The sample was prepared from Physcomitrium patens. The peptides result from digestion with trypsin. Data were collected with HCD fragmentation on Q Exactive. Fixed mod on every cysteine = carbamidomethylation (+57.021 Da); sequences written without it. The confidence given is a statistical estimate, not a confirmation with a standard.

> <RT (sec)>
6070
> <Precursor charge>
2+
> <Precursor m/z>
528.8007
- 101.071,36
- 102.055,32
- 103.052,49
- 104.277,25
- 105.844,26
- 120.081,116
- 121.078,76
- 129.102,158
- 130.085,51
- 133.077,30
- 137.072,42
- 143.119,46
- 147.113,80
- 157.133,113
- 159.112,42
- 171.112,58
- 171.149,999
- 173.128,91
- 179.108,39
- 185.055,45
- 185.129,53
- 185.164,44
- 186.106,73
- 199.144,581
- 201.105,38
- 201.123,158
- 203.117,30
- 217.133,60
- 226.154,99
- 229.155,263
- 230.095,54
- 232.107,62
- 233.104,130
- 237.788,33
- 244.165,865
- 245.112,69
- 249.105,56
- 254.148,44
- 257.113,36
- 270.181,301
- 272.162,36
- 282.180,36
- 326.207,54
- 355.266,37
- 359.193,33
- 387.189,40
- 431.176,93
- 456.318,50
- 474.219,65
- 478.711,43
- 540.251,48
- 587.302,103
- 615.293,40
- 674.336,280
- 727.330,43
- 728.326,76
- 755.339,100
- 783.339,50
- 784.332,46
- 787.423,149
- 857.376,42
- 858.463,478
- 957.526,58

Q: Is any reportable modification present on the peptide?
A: The answer is no.

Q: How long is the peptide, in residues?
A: The peptide is 10 residues long.

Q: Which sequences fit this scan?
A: VVAISIDDPK
Certainty: confident

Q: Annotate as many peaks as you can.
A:
171.149  a2
244.165  y2
199.144  b2
858.463  y8
270.181  b3
674.336  y6
129.102  y1-18
201.123  internal IS
787.423  y7
157.133  internal AI-28
587.302  y5
226.154  y2-18
431.176  internal SIDD
173.128  internal IS-28
147.113  y1
474.219  y4
957.526  y9
171.112  internal VA
185.129  internal AI
130.085  y1-17
143.119  internal VA-28
254.148  internal AIS-18
272.162  internal AIS
359.193  y3

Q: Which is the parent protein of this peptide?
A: inorganic diphosphatase (LOC112282889, A0A2K1KKI7), residues 218 to 227.

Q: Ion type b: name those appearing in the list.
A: b2 and b3.

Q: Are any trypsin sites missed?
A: No missed sites.

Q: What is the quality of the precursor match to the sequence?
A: The calculated value is m/z 528.8004, and the resulting error is +0.5 ppm.